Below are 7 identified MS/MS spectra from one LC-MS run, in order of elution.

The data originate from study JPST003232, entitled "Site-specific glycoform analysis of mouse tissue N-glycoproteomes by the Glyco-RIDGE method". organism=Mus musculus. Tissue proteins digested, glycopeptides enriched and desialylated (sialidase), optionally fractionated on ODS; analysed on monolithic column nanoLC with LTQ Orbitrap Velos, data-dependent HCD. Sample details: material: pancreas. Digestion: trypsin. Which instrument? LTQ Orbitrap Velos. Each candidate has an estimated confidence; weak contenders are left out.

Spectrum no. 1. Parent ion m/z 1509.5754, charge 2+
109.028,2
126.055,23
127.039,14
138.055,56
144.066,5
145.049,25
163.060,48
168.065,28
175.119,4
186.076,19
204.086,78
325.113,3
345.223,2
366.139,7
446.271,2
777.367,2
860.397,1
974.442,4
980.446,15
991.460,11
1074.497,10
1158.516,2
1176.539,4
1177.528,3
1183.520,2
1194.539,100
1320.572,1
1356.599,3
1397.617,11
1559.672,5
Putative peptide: VDGN[Glycan:HexNAc2Hex10]C[Carbamidomethyl]TGLR
Posterior probability: 90%
Precursor mass error: -2.0 ppm; Cleavages seen: 4 of 8; Observed mass: 3017.136 Da
Assigned peaks:
- 175.119: y1 +R
- 345.223: y3 +GL
- 446.271: y4 +T
- 777.367: y7 +GNC[Carbamidomethyl]
- 138.055: oxonium HexNAc fragment
- 144.066: oxonium HexNAc fragment
- 168.065: oxonium HexNAc-2H2O
- 186.076: oxonium HexNAc-H2O
- 204.086: oxonium HexNAc
- 366.139: oxonium HexHexNAc
- 991.460: Y0
- 1194.539: Y1
- 1397.617: Y2
- 1559.672: Y3

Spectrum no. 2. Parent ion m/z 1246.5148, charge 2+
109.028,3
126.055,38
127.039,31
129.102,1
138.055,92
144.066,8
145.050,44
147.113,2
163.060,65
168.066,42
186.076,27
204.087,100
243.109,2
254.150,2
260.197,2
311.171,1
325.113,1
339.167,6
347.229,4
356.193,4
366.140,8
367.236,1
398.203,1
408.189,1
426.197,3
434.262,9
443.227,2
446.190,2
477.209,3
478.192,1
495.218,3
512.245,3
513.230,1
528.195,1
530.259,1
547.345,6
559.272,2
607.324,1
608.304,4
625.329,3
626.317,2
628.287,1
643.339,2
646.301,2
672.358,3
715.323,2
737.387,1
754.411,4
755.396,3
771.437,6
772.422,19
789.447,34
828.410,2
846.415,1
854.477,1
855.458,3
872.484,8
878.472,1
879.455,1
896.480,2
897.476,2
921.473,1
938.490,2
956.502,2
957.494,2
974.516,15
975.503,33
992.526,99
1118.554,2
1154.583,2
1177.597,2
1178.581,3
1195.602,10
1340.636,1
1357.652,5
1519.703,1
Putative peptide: QN[Glycan:HexNAc2Hex8]LSSIK
Posterior probability: 90%
Precursor mass error: -2.2 ppm; Cleavages seen: 5 of 6; Observed mass: 2491.015 Da
Assigned peaks:
- 147.113: y1 +K
- 260.197: y2 +I
- 347.229: y3 +S
- 434.262: y4 +S
- 547.345: y5 +L
- 243.109: b2 +QN
- 356.193: b3 +L
- 443.227: b4 +S
- 530.259: b5 +S
- 643.339: b6 +I
- 129.102: y1-H2O
- 339.167: b3-NH3
- 426.197: b4-NH3
- 512.245: b5-H2O
- 513.230: b5-NH3
- 625.329: b6-H2O
- 626.317: b6-NH3
- 138.055: oxonium HexNAc fragment
- 144.066: oxonium HexNAc fragment
- 168.066: oxonium HexNAc-2H2O
- 186.076: oxonium HexNAc-H2O
- 204.087: oxonium HexNAc
- 366.140: oxonium HexHexNAc
- 528.195: oxonium Hex2HexNAc
- 789.447: Y0
- 992.526: Y1
- 1195.602: Y2
- 1357.652: Y3
- 1519.703: Y4

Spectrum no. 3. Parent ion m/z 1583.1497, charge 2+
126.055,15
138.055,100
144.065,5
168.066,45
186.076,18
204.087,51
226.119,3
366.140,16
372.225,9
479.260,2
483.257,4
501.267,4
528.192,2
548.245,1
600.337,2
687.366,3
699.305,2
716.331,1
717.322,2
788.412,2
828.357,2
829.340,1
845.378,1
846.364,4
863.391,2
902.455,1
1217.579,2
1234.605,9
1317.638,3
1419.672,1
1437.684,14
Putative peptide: FANNTSVEPQK, glycosylated (about 1931 Da of glycan, composition uncertain)
Posterior probability: 90%
Observed mass: 3164.285 Da
Assigned peaks:
- 372.225: y3 +PQK
- 501.267: y4 +E
- 600.337: y5 +V
- 687.366: y6 +S
- 788.412: y7 +T
- 902.455: y8 +N
- 548.245: b5
- 863.391: b8 +SVE
- 483.257: y4-H2O
- 716.331: b7-H2O
- 717.322: b7-NH3
- 845.378: b8-H2O
- 846.364: b8-NH3
- 138.055: oxonium HexNAc fragment
- 144.065: oxonium HexNAc fragment
- 168.066: oxonium HexNAc-2H2O
- 186.076: oxonium HexNAc-H2O
- 204.087: oxonium HexNAc
- 366.140: oxonium HexHexNAc
- 528.192: oxonium Hex2HexNAc
- 1234.605: Y0
- 1437.684: Y1
- 226.119: int PQ

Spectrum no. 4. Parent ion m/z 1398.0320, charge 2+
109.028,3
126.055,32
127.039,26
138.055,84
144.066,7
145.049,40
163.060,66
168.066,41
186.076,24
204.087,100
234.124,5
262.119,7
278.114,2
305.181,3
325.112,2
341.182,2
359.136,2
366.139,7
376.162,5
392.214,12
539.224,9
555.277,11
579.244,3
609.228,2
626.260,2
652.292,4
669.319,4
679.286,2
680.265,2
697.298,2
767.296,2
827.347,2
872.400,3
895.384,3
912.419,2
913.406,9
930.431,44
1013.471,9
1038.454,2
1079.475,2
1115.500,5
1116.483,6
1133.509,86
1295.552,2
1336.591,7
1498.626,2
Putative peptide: NFN[Glycan:HexNAc2Hex9]YSASK
Posterior probability: 90%
Precursor mass error: -3.2 ppm; Cleavages seen: 5 of 7; Observed mass: 2794.049 Da
Assigned peaks:
- 305.181: y3 +ASK
- 392.214: y4 +S
- 555.277: y5 +Y
- 669.319: y6 +N
- 262.119: b2 +NF
- 376.162: b3 +N
- 539.224: b4 +Y
- 626.260: b5 +S
- 697.298: b6 +A
- 652.292: y6-NH3
- 359.136: b3-NH3
- 609.228: b5-NH3
- 679.286: b6-H2O
- 680.265: b6-NH3
- 767.296: b7-NH3
- 234.124: a2
- 138.055: oxonium HexNAc fragment
- 144.066: oxonium HexNAc fragment
- 168.066: oxonium HexNAc-2H2O
- 186.076: oxonium HexNAc-H2O
- 204.087: oxonium HexNAc
- 366.139: oxonium HexHexNAc
- 930.431: Y0
- 1133.509: Y1
- 1336.591: Y2
- 1498.626: Y3
- 278.114: int NY

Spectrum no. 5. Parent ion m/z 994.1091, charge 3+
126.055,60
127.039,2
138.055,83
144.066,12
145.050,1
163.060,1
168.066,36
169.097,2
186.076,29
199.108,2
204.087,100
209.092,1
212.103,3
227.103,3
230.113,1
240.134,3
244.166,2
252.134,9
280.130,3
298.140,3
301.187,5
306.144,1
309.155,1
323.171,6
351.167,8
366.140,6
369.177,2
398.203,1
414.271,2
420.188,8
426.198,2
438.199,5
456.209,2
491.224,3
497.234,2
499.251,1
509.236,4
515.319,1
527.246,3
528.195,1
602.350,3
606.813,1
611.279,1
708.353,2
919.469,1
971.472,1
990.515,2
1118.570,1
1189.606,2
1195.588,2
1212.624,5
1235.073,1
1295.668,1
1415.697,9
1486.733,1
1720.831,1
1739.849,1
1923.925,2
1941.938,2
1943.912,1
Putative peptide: EPAASAPEAQANSTLGPK with an N-glycan of about 1241 Da, composition not settled
Posterior probability: 90%
Observed mass: 2979.305 Da
Assigned peaks:
- 244.166: y2 +PK
- 301.187: y3 +G
- 414.271: y4 +L
- 515.319: y5 +T
- 602.350: y6 +S
- 1212.624: y12
- 606.813: y12++
- 227.103: b2 +EP
- 298.140: b3 +A
- 369.177: b4 +A
- 456.209: b5 +S
- 527.246: b6 +A
- 1195.588: y12-NH3
- 209.092: b2-H2O
- 280.130: b3-H2O
- 351.167: b4-H2O
- 438.199: b5-H2O
- 509.236: b6-H2O
- 199.108: a2
- 499.251: a6
- 138.055: oxonium HexNAc fragment
- 144.066: oxonium HexNAc fragment
- 168.066: oxonium HexNAc-2H2O
- 186.076: oxonium HexNAc-H2O
- 204.087: oxonium HexNAc
- 366.140: oxonium HexHexNAc
- 528.195: oxonium Hex2HexNAc
- 971.472: Y1++
- 1235.073: Y4++
- 1941.938: Y1
- 169.097: int PA
- 212.103: int AAS-H2O
- 230.113: int AAS
- 240.134: int PAA
- 398.203: int PAASA
- 426.198: int PEAQ
- 497.234: int PEAQA
- 611.279: int PEAQAN

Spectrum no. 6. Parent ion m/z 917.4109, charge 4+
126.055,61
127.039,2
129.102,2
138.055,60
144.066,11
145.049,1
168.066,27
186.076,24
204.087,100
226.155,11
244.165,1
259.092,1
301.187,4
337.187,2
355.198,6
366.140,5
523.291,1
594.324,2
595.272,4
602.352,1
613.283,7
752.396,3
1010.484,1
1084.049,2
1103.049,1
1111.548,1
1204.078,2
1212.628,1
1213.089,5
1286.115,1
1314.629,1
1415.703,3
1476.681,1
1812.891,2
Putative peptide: EEPKEPAASAPEAQAN[Glycan:HexNAc4Hex3Fuc1]STLGPK
Posterior probability: 90%
Precursor mass error: -1.5 ppm; Cleavages seen: 6 of 21; Observed mass: 3665.614 Da
Assigned peaks:
- 244.165: y2 +PK
- 301.187: y3 +G
- 602.352: y6 +STL
- 1212.628: y12
- 259.092: b2 +EE
- 613.283: b5 +PKE
- 1010.484: b10
- 129.102: y1-H2O
- 226.155: y2-H2O
- 595.272: b5-H2O
- 138.055: oxonium HexNAc fragment
- 144.066: oxonium HexNAc fragment
- 168.066: oxonium HexNAc-2H2O
- 186.076: oxonium HexNAc-H2O
- 204.087: oxonium HexNAc
- 366.140: oxonium HexHexNAc
- 1111.548: Y0++
- 1213.089: Y1++
- 1286.115: Y1+Fuc++
- 1314.629: Y2++
- 1476.681: Y4++
- 337.187: int EPK-H2O
- 355.198: int EPK
- 523.291: int PKEPA
- 594.324: int PKEPAA

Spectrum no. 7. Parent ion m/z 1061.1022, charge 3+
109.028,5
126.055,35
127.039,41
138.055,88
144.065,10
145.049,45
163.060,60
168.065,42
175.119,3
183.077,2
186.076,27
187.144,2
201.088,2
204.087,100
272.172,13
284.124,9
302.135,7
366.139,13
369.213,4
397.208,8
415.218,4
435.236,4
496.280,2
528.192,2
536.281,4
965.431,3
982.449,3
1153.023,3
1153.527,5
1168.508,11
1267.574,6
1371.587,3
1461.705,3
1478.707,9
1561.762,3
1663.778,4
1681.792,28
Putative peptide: EATIVGEN[Glycan:HexNAc2Hex8]ETYPR
Posterior probability: 90%
Precursor mass error: -0.5 ppm; Cleavages seen: 8 of 12; Observed mass: 3180.285 Da
Assigned peaks:
- 175.119: y1 +R
- 272.172: y2 +P
- 435.236: y3 +Y
- 536.281: y4 +T
- 965.431: y8
- 201.088: b2 +EA
- 302.135: b3 +T
- 415.218: b4 +I
- 183.077: b2-H2O
- 284.124: b3-H2O
- 397.208: b4-H2O
- 496.280: b5-H2O
- 138.055: oxonium HexNAc fragment
- 144.065: oxonium HexNAc fragment
- 168.065: oxonium HexNAc-2H2O
- 186.076: oxonium HexNAc-H2O
- 204.087: oxonium HexNAc
- 366.139: oxonium HexHexNAc
- 528.192: oxonium Hex2HexNAc
- 1478.707: Y0
- 1681.792: Y1